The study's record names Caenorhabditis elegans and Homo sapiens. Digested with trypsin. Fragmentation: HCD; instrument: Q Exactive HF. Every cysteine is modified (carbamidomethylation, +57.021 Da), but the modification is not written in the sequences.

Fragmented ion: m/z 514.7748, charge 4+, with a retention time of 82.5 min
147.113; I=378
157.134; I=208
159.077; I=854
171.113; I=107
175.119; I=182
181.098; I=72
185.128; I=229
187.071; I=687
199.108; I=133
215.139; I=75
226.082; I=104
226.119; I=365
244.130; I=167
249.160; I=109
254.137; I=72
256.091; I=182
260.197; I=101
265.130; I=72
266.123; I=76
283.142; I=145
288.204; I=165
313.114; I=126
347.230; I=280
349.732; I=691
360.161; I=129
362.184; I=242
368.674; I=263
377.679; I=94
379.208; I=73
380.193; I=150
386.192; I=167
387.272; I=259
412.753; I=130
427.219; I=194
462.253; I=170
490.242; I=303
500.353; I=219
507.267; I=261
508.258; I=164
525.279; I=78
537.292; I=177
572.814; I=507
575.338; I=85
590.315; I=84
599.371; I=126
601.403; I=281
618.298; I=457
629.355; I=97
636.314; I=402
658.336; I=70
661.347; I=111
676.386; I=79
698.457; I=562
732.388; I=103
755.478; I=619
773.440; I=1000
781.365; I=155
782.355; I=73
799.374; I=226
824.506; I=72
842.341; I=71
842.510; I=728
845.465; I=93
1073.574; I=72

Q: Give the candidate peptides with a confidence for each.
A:
1. ELHQQYLAGDKPTLDSLK, 99%

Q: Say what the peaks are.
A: y1 (147.11), y2 (260.20), y3 (347.23), y4 (462.25), y5 (575.34), y6 (676.39), y7 (773.44), y10 (1073.57), y10^2 (537.29), y11^2 (572.81), y12^2 (629.36), b3 (380.19), b4 (508.26), b5 (636.31), b6 (799.37), b3-H2O (362.18), b4-H2O (490.24), b5-H2O (618.30), b6-H2O (781.37), b6-NH3 (782.36), a2 (215.14), int. LHQ (379.21), int. PTLD (427.22), int. LHQQ (507.27)
Likely interfering peptide: DASGPTLVLR, charge 2, m/z 514.79; its peaks: y1 (175.12), b2 (187.07), y2 (288.20), y3 (387.27), y4 (500.35), y5 (601.40), y6 (698.46), y7 (755.48), y8 (842.51)